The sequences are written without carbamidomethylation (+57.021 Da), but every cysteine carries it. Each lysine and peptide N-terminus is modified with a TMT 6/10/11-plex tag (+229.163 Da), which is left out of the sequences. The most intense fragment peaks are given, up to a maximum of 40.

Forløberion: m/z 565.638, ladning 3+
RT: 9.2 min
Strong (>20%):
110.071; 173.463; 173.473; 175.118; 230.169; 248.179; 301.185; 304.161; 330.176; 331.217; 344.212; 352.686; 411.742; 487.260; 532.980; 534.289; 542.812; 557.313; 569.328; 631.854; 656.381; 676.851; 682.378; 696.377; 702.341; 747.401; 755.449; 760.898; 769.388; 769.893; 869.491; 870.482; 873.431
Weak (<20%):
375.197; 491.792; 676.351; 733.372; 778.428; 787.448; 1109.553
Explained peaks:
| m/z | ion |
|---|---|
| 175.118 | y1 |
| 230.169 | whole tag |
| 304.161 | y2 |
| 344.212 | b1 |
| 411.742 | b5++ |
| 569.328 | b3 |
| 631.854 | b9++ |
| 676.351 | y11++ |
| 676.851 | y11++ 13C |
| 696.377 | b10++ |
| 760.898 | b11++ |
| 873.431 | y7 |
| 1109.553 | y9-NH3 |
Best hit: NPQPRPLTEEER (prob. 0.99)
Matched intensity: 34% | Bonds covered: 6 of 11 | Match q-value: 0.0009 | Protein: Cyclin-dependent kinases regulatory subunit (CTHT_0058520, G0SCV6) | Location: 19-30

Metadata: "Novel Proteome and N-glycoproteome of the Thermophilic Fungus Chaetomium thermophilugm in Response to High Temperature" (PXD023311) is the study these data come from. The analysed material came from Thermochaetoides thermophila. Experimental condition: strain: CGMCC 3.17990; material: mycelium; medium: CCM medium; time: 3 days growth; temperature: 30, 50 and 55 °C mixed in one TMT set; fraction: 6. Protein digestion was performed with trypsin. Mass spectrometer: Q Exactive Plus. Fragmentation method: HCD.